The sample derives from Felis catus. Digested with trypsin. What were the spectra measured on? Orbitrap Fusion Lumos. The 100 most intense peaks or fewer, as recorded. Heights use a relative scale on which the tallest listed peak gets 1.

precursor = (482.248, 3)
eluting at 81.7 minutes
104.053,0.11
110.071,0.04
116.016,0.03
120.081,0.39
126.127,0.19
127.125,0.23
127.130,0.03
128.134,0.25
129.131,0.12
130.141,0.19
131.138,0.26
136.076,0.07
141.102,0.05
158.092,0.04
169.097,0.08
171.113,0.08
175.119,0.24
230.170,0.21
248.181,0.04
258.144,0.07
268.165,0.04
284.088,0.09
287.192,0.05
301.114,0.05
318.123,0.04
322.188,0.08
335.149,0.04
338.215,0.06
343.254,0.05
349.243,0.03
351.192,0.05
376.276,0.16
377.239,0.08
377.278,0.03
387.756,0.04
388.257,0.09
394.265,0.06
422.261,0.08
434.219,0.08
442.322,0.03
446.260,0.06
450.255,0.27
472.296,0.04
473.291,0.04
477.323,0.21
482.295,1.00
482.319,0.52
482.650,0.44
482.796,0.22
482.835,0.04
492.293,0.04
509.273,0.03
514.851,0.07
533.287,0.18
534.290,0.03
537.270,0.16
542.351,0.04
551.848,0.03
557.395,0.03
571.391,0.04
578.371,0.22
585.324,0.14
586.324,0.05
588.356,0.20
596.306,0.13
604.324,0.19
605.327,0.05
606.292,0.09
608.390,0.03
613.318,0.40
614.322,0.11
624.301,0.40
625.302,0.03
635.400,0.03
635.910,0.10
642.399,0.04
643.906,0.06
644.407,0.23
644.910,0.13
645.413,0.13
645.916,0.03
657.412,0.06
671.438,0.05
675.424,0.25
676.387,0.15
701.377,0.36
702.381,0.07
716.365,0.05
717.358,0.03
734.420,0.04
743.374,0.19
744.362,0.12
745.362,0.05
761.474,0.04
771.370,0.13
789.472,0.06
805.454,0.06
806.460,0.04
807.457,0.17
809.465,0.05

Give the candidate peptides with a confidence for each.
[+229.1629]-GYYMPAVVC[+57.0215]R 99%

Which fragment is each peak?
104.053: immonium M; 126.127: reporter; 127.125: reporter; 127.130: reporter; 128.134: reporter; 129.131: reporter; 130.141: reporter; 131.138: reporter; 136.076: immonium Y; 158.092: y1-NH3; 175.119: y1; 230.170: whole tag; 268.165: internal-PAV; 287.192: b1; 318.123: y2-NH3; 335.149: y2; 351.192: y6^2; 422.261: a2; 434.219: y3; 450.255: b2; 533.287: y4; 534.290: y4 13C; 585.324: a3; 586.324: a3 13C; 604.324: y5; 605.327: y5 13C; 613.318: b3; 614.322: b3 13C; 701.377: y6; 702.381: y6 13C; 716.365: a4; 744.362: b4; 745.362: b4 13C

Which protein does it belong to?
Secreted phosphoprotein 24 (SPP2, A0ABI8A913), residues 142 to 151.